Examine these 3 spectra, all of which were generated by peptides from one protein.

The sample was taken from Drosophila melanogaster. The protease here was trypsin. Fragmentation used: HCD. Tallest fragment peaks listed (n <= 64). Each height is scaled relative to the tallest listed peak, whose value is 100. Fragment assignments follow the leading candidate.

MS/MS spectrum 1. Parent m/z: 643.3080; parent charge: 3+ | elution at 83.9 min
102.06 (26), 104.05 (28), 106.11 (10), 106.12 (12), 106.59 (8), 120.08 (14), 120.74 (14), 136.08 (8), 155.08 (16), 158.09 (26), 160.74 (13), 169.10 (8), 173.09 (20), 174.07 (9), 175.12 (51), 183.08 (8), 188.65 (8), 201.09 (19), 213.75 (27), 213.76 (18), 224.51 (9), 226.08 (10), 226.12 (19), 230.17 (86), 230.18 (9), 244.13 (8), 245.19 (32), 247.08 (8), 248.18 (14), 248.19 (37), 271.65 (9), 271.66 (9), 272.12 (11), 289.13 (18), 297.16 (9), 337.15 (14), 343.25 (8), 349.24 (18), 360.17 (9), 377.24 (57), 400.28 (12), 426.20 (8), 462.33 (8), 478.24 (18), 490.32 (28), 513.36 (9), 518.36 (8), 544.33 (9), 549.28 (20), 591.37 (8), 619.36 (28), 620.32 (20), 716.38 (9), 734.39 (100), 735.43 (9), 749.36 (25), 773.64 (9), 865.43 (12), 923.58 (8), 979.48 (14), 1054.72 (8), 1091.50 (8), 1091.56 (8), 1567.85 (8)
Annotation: 175.12: y1 +R; 478.24: y4 +TAM; 549.28: y5 +A; 620.32: y6 +A; 749.36: y7 +E; 377.24: b1 +[+229.1629]-F; 490.32: b2 +I; 619.36: b3 +E; 734.39: b4 +D; 865.43: b5 +M; 979.48: b6 +N; 158.09: y1-NH3; 289.13: y2-NH3; 360.17: y3-NH3; 716.38: b4-H2O; 1091.50: b7-NH3; 349.24: a1; 462.33: a2; 591.37: a3; 155.08: internal AT-H2O; 173.09: internal AT; 183.08: internal EA-H2O; 201.09: internal EA; 226.12: internal AAT-H2O; 244.13: internal AAT; 247.08: internal DM; 272.12: internal AEA; 102.06: Imm-E; 104.05: Imm-M; 120.08: Imm-F; 230.17: tag ion
Candidate: [+229.1629]-FIEDMNEAEAATAMR
Confidence: almost certain
Next best: none found

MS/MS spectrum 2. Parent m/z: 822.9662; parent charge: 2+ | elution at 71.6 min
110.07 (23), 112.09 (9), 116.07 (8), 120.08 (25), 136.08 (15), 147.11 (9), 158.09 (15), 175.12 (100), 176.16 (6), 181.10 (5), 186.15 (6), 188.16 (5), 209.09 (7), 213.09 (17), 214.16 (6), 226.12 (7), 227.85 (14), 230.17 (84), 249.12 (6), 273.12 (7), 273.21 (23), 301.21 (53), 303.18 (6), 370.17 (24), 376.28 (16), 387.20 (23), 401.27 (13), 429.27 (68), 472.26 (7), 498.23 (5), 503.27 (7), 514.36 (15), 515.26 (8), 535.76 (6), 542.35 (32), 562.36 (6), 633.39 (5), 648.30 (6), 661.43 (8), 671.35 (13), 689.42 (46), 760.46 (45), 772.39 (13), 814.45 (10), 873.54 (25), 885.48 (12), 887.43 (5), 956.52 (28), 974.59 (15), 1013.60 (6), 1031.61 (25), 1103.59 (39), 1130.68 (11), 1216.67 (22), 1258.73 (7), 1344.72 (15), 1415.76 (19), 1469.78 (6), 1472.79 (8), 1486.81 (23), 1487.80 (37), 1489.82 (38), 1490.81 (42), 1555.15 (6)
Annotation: 175.12: y1 +R; 387.20: y3 +PD; 515.26: y4 +Q; 671.35: y6 +GV; 772.39: y7 +T; 885.48: y8 +L; 956.52: y9 +A; 1103.59: y10 +F; 1216.67: y11 +L; 1344.72: y12 +Q; 301.21: b1 +[+229.1629]-A; 429.27: b2 +Q; 542.35: b3 +L; 689.42: b4 +F; 760.46: b5 +A; 873.54: b6 +L; 974.59: b7 +T; 1031.61: b8 +G; 1130.68: b9 +V; 1258.73: b10 +Q; 158.09: y1-NH3; 273.12: y2-NH3; 370.17: y3-NH3; 498.23: y4-NH3; 1013.60: b8-H2O; 273.21: a1; 401.27: a2; 514.36: a3; 661.43: a4; 814.45: prec-NH3(2+); 213.09: internal PD; 226.12: internal QP; 112.09: Imm-R-NH3; 120.08: Imm-F; 230.17: tag ion
Candidate: [+229.1629]-AQLFALTGVQPDR
Confidence: almost certain
Next best: none found

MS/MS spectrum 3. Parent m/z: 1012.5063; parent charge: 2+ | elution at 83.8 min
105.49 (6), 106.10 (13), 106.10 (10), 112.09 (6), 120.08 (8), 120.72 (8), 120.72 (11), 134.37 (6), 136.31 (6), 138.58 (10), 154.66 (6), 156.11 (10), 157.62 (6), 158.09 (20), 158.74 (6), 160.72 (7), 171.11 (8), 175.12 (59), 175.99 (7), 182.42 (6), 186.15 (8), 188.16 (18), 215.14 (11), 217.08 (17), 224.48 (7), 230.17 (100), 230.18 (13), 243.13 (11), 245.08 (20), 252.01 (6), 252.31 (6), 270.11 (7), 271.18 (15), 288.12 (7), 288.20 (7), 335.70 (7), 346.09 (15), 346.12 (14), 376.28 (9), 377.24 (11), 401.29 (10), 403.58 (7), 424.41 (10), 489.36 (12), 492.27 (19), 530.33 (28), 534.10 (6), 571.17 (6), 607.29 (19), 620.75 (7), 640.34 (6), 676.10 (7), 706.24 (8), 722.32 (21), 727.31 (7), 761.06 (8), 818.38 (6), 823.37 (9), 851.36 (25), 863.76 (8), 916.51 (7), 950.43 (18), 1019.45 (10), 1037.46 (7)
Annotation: 175.12: y1 +R; 288.20: y2 +L; 401.29: y3 +I; 530.33: y4 +E; 916.51: y8; 377.24: b1 +[+229.1629]-F; 492.27: b2 +D; 607.29: b3 +D; 722.32: b4 +D; 851.36: b5 +E; 950.43: b6 +V; 1037.46: b7 +S; 158.09: y1-NH3; 271.18: y2-NH3; 1019.45: b7-H2O; 823.37: a5; 270.11: internal ATD-H2O; 288.12: internal ATD; 346.09: internal DDD; 346.12: internal TDE; 112.09: Imm-R-NH3; 120.08: Imm-F; 230.17: tag ion
Candidate: [+229.1629]-FDDDEVSAVATDEILR
Confidence: almost certain
Next best: none found

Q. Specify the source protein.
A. Ubiquitin carboxyl-terminal hydrolase (Usp14, Q9VKZ8).

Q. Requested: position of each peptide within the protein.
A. AQLFALTGVQPDR (31-43), FIEDMNEAEAATAMR (87-101), FDDDEVSAVATDEILR (437-452).

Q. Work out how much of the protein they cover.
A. They cover 9% of the protein, 44 of its 475 residues.